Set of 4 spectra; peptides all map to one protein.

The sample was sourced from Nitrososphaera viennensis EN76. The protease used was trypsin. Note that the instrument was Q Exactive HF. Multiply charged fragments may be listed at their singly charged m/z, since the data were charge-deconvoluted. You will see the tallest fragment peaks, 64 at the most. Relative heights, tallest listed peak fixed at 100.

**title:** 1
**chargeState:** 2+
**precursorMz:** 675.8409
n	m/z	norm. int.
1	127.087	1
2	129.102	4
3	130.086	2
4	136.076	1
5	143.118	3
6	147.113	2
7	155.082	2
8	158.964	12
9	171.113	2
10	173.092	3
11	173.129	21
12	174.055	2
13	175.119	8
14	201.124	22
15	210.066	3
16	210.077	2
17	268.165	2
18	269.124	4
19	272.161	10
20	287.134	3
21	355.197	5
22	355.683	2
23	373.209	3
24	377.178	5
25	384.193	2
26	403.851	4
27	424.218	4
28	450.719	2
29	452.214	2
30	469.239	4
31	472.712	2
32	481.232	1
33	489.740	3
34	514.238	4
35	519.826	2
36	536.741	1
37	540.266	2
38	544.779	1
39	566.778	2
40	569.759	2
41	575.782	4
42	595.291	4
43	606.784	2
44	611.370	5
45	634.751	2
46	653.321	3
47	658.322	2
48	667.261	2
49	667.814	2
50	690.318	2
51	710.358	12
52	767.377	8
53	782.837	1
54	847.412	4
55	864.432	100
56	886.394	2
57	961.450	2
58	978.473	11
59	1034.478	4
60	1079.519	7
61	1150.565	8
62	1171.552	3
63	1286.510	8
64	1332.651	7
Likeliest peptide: SIATNPGPVHSDR 0.99
Interpreted peaks: 175.119 = y1 | 377.178 = y3 | 514.238 = y4 | 710.358 = y6 | 355.683 = y6^2+ | 767.377 = y7 | 384.193 = y7^2+ | 864.432 = y8 | 978.473 = y9 | 489.740 = y9^2+ | 1079.519 = y10 | 540.266 = y10^2+ | 1150.565 = y11 | 575.782 = y11^2+ | 201.124 = b2 | 272.161 = b3 | 373.209 = b4 | 595.291 = y5-18 | 847.412 = y8-17 | 961.450 = y9-17 | 481.232 = y9-17^2+ | 566.778 = y11-18^2+ | 355.197 = b4-18 | 469.239 = b5-18 | 173.129 = a2 | 127.087 = int. PG-28 | 155.082 = int. PG | 173.092 = int. AT | 269.124 = int. NPG | 287.134 = int. ATN

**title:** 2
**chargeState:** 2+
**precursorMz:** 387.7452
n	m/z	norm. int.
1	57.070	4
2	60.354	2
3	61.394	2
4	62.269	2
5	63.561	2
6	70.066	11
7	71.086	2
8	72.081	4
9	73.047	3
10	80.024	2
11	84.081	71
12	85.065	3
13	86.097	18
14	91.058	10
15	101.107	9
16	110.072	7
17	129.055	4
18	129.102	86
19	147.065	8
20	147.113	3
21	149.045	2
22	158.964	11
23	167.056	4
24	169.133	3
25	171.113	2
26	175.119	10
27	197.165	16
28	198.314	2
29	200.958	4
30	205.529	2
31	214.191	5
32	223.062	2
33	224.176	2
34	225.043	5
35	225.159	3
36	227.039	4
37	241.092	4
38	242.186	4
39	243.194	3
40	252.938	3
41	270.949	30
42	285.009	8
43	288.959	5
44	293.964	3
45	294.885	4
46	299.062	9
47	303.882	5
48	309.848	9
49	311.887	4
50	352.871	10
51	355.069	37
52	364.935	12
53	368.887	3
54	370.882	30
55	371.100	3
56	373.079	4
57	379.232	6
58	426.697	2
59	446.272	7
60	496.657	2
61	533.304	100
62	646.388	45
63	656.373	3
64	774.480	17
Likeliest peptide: KISGTLR 0.98
Interpreted peaks: 175.119 = y1 | 446.272 = y4 | 533.304 = y5 | 646.388 = y6 | 242.186 = b2 | 224.176 = b2-18 | 225.159 = b2-17 | 101.107 = a1 | 214.191 = a2 | 379.232 = prec-17^2+ | 774.480 = prec | 84.081 = immonium K-17 | 86.097 = immonium L/I

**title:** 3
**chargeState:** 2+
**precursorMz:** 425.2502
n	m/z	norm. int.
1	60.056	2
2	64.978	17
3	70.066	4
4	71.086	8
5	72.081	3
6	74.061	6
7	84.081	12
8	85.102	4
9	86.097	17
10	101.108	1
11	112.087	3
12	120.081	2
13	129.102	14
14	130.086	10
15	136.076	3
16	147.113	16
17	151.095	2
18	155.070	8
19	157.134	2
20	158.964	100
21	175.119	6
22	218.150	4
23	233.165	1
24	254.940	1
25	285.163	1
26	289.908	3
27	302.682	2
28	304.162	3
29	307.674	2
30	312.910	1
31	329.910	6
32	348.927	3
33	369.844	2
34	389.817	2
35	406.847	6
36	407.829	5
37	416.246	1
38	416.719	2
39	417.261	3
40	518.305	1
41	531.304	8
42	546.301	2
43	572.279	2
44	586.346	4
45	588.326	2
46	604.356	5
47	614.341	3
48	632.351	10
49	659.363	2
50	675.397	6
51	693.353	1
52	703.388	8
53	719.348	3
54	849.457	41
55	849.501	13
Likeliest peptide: RIFNTAK 0.95
Interpreted peaks: 147.113 = y1 | 218.150 = y2 | 417.261 = b3 | 531.304 = b4 | 632.351 = b5 | 703.388 = b6 | 129.102 = y1-18 | 130.086 = y1-17 | 614.341 = b5-18 | 307.674 = b5-18^2+ | 604.356 = a5 | 675.397 = a6 | 416.246 = prec-18^2+ | 74.061 = immonium T | 84.081 = immonium K-17 | 86.097 = immonium L/I | 101.108 = immonium K | 112.087 = immonium R-17 | 120.081 = immonium F

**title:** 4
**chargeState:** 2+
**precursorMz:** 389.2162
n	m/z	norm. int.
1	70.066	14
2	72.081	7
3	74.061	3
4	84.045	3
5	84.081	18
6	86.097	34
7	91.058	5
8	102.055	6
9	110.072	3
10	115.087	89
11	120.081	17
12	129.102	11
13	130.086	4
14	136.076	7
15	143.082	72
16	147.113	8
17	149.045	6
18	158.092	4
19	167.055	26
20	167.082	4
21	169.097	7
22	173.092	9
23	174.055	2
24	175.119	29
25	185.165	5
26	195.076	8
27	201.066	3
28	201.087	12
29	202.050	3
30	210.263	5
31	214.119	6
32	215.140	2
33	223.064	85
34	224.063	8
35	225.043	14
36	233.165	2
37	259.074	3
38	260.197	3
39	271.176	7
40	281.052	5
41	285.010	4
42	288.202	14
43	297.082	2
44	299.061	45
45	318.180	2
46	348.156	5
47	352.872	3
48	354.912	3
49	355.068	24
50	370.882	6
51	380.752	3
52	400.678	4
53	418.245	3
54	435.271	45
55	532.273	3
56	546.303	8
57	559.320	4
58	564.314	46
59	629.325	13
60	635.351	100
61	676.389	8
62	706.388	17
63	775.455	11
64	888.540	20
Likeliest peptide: AAAEFLR 0.99
Interpreted peaks: 175.119 = y1 | 288.202 = y2 | 435.271 = y3 | 564.314 = y4 | 635.351 = y5 | 318.180 = y5^2+ | 706.388 = y6 | 143.082 = b2 | 214.119 = b3 | 158.092 = y1-17 | 271.176 = y2-17 | 418.245 = y3-17 | 546.303 = y4-18 | 115.087 = a2 | 173.092 = int. AE-28 | 201.087 = int. AE | 348.156 = int. AEF | 84.045 = immonium E-18 | 86.097 = immonium L/I | 102.055 = immonium E | 120.081 = immonium F

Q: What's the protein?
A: Glucose/ribitol dehydrogenase family protein (sdr-1, A0A060HH82).

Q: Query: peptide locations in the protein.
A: SIATNPGPVHSDR (195-207), AAAEFLR (216-222), RIFNTAK (427-433), KISGTLR (516-522).

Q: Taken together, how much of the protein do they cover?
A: Coverage 6% (34/598 residues).